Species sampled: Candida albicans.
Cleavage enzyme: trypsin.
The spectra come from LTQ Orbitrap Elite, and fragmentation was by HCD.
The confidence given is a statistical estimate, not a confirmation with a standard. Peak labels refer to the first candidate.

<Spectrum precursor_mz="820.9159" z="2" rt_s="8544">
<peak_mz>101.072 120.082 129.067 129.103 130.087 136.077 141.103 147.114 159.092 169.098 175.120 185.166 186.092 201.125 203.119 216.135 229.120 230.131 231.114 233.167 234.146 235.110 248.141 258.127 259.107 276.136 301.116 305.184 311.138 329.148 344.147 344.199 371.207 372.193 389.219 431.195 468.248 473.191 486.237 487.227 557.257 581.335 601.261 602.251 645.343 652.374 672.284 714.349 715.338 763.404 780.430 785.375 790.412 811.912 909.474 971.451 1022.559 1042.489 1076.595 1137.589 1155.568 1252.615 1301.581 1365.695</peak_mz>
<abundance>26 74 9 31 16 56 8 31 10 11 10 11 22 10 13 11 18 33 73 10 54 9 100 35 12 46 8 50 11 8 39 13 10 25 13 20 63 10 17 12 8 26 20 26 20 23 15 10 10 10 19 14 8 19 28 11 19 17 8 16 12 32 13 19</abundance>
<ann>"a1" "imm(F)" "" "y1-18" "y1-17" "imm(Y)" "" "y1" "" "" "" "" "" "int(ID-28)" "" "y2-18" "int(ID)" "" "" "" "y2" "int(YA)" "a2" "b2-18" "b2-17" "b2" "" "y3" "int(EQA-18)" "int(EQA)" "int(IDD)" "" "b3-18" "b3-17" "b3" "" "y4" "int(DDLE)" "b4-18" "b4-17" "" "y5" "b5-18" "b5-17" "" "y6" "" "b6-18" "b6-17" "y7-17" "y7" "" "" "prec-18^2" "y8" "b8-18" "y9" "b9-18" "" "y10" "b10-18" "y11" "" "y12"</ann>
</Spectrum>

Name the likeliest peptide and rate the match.
QFIDDLEQALYASK
Reliability: secure, 99%
Other contenders: none in contention

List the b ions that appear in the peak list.
b2 and b3.

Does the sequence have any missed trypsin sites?
No, none.

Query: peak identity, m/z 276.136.
The ion b2 gives the peak at m/z 276.136; it corresponds to the first 2 residues (QF), charge 1+.